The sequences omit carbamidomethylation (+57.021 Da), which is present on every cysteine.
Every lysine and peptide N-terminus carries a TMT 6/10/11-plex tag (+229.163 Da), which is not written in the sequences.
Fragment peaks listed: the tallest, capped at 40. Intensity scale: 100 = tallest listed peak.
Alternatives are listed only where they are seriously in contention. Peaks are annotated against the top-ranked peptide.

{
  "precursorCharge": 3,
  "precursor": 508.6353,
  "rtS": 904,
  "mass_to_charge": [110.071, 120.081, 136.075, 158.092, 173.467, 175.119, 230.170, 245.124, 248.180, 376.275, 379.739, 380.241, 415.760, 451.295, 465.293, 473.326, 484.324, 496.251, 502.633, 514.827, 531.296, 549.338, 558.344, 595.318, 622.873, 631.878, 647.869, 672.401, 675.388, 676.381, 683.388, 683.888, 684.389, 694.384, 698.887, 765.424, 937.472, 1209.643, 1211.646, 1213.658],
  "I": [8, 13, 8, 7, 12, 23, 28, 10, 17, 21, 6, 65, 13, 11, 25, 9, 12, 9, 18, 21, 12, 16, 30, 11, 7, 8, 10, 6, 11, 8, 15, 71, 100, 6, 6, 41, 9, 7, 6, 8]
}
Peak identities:
175.119 y(1)
496.251 y(4)
595.318 y(5)
694.384 y(6)
765.424 y(7)
937.472 y(9)
380.241 b(3)^2
415.760 b(4)^2
465.293 b(5)^2
514.827 b(6)^2
558.344 b(7)^2
631.878 b(8)^2
675.388 b(9)^2
158.092 y(1)-NH3
245.124 y(2)-NH3
676.381 y(6)-H2O
549.338 b(7)-H2O^2
622.873 b(8)-H2O^2
502.633 parent-H2O^3
120.081 F immonium
230.170 intact tag
Top candidate: KGDAVVSFSR [confident]
Mods: only the fixed ones; Chemical formula: C62[13C]8H116N16[15N]2O19; Theoretical neutral mass: 1522.8873 Da; Intensity explained: 52%; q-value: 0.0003; Protein: ATP-dependent RNA helicase SUV3, mitochondrial (CTHT_0032870, G0S5G4); Position in protein: 387-396; Precursor neutral mass: 1522.884 Da; Order taken from the database: G2-D3

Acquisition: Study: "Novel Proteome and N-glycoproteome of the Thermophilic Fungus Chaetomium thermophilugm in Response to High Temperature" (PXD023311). This sample is of Thermochaetoides thermophila origin. Sample details: strain: CGMCC 3.17990; material: mycelium; medium: CCM medium; time: 3 days growth; temperature: 30, 50 and 55 °C mixed in one TMT set; fraction: 1. The protein sample was treated with trypsin for digestion. Data were collected with HCD fragmentation on Q Exactive Plus.